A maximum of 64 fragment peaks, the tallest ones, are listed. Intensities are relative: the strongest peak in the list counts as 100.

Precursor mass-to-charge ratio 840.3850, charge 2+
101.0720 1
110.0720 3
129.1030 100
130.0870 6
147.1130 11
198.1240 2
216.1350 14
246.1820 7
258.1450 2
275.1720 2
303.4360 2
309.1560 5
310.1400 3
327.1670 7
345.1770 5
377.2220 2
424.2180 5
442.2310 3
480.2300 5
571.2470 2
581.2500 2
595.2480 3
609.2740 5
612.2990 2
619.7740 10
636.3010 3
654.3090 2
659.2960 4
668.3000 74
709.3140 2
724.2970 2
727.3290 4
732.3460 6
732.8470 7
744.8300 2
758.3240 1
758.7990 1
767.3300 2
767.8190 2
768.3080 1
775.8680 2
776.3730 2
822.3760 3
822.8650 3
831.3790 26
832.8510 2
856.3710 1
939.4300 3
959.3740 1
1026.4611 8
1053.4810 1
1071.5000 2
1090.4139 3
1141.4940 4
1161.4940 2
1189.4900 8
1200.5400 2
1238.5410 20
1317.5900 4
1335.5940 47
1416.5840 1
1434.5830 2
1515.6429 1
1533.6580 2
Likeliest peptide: ESKPPDSSKDECMVK (99%)
Molecular formula: C68H114N18O27S2
Theoretical neutral mass: 1678.7542 Da
Precursor mass error: +0.7 ppm
Intensity explained: 88%
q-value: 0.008
Species: Bos taurus
Precursor neutral mass: 1678.755 Da
Identified fragments: [(129.10, "y1-H2O"), (130.09, "y1-NH3"), (147.11, "y1"), (198.12, "int(SK-H2O)"), (216.14, "int(SK)"), (246.18, "y2"), (310.14, "int(PPD)"), (327.17, "b3-H2O"), (345.18, "b3"), (377.22, "y3"), (424.22, "b4-H2O"), (442.23, "b4"), (480.23, "y4"), (571.25, "y10^2"), (609.27, "y5"), (612.30, "int(PPDSSK)"), (619.77, "y11^2"), (636.30, "b6-H2O"), (654.31, "b6"), (659.30, "y12-H2O^2"), (668.30, "y12^2"), (724.30, "y6"), (732.35, "y13^2"), (732.85, "y13^2+i"), (758.32, "b14-H2O^2"), (767.33, "b14^2"), (775.87, "y14^2"), (776.37, "y14^2+i"), (831.38, "precursor-H2O^2"), (939.43, "y8"), (1026.46, "y9"), (1053.48, "b10-H2O"), (1071.50, "b10"), (1141.49, "y10"), (1200.54, "b11"), (1238.54, "y11"), (1317.59, "y12-H2O"), (1335.59, "y12"), (1416.58, "b13-H2O"), (1434.58, "b13"), (1515.64, "b14-H2O"), (1533.66, "b14")]

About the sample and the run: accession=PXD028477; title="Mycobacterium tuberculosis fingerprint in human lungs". Organisms in this study: Homo sapiens and Mycobacterium tuberculosis H37Rv. Recorded for this sample: material: exhaled breath condensate; extract: total protein, trypsin digest. Cleaved with trypsin. MS/MS acquired on Q Exactive HF-X.